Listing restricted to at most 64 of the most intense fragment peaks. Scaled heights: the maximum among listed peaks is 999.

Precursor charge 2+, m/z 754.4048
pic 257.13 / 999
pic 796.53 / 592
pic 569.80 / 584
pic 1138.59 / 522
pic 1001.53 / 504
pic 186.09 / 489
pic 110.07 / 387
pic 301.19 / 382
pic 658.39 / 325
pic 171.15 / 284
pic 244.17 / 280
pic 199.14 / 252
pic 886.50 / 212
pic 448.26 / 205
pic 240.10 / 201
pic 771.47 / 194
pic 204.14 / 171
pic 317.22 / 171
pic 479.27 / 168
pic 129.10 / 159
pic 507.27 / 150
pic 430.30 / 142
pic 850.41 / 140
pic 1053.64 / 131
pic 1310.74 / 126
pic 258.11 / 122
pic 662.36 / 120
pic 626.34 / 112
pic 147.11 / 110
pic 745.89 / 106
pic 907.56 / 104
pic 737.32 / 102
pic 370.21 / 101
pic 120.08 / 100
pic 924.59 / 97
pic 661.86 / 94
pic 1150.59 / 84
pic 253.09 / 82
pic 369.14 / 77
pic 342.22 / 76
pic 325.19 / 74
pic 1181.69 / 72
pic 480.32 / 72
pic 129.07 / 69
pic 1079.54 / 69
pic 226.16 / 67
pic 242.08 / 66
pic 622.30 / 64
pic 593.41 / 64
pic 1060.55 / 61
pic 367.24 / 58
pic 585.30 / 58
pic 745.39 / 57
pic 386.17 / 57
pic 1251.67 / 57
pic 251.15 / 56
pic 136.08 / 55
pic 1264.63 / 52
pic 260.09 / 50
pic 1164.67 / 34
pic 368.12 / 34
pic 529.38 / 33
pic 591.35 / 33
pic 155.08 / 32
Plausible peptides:
#1 ANALHDDLPLFGPK (confidence 99%)
PTMs: none | Calculated monoisotopic mass: 1506.7831 Da | Bond coverage: 11 of 13 | Species: Nematostella vectensis | Order not fixed by the main ion series: A1-N2, P9-L10
Assigned peaks: 110.07 is immonium H, 120.08 is immonium F, 129.10 is y_1-H2O, 147.11 is y_1, 155.08 is int GP, 186.09 is b_2, 226.16 is y_2-H2O, 240.10 is b_3-NH3, 244.17 is y_2, 251.15 is int LH, 253.09 is int HD, 257.13 is b_3, 301.19 is y_3, 342.22 is a_4, 368.12 is int HDD, 370.21 is b_4, 448.26 is y_4, 479.27 is a_5, 507.27 is b_5, 569.80 is y_10++, 622.30 is b_6, 626.34 is y_11++, 658.39 is y_6, 661.86 is y_12++, 662.36 is y_12++ isotope, 737.32 is b_7, 745.39 is precursor-H2O++, 745.89 is precursor-NH3++, 771.47 is y_7, 850.41 is b_8, 886.50 is y_8, 1001.53 is y_9, 1060.55 is b_10, 1138.59 is y_10, 1251.67 is y_11, 1264.63 is b_12
Probable second peptide in the scan: VVEQEQPGLVILGK, charge 2, m/z 754.94; its peaks: 199.14 is b_2, 204.14 is y_2, 317.22 is y_3, 430.30 is y_4, 529.38 is y_5, 796.53 is y_8, 924.59 is y_9, 1053.64 is y_10, 1181.69 is y_11

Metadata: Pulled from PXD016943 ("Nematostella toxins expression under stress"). The material is from Nematostella vectensis. Conditions of this sample: material: whole polyps (3 females pooled); strain: North Carolina population; treatment: control (20 °C, normal conditions). Digestion enzyme: trypsin. These are HCD spectra acquired on Q Exactive.